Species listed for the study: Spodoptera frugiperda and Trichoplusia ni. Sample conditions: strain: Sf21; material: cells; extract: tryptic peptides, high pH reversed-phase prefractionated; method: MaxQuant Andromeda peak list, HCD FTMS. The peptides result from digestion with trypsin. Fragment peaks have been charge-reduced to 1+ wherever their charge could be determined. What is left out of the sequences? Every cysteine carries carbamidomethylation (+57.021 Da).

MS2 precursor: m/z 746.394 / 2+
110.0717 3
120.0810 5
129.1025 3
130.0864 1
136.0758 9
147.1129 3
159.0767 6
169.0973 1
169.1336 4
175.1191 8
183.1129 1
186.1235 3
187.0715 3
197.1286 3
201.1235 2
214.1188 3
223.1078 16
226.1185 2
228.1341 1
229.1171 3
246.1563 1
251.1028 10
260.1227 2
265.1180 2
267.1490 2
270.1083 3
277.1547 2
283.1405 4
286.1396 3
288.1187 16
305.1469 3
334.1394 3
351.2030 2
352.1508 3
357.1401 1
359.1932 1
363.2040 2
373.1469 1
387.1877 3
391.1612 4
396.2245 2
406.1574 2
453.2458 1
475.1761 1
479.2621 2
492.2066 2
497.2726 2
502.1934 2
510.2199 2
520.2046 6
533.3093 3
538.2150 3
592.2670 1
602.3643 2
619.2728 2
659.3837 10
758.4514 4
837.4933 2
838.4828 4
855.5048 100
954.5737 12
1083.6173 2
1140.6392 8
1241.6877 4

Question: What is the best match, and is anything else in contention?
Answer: SYTGEVPVGGSVLAR
Match probability: 99%
Runners-up: nothing close

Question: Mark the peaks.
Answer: immonium Y (136.0758); TG internal (159.0767); VP-CO internal (169.1336); y1 (175.1191); GE internal (187.0715); VP internal (197.1286); EV-CO internal (201.1235); VGG internal (214.1188); a2 (223.1078); EV internal (229.1171); y2 (246.1563); b2 (251.1028); YT internal (265.1180); TGE-H2O internal (270.1083); GEV internal (286.1396); TGE internal (288.1187); b3-H2O (334.1394); b3 (352.1508); TGEV internal (387.1877); b4-H2O (391.1612); PVGGSV internal (497.2726); a5 (510.2199); b5-H2O (520.2046); y11-H2O²⁺ (533.3093); b5 (538.2150); y6 (602.3643); b6-H2O (619.2728); y7 (659.3837); y8 (758.4514); y9-H2O (837.4933); y9-NH3 (838.4828); y9 (855.5048); y10 (954.5737); y11 (1083.6173); y12 (1140.6392); y13 (1241.6877)

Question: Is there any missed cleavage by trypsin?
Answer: No site was missed.

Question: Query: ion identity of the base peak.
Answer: m/z 855.5048 corresponds to y9, i.e. the last 9 residues (PVGGSVLAR), charge 1+.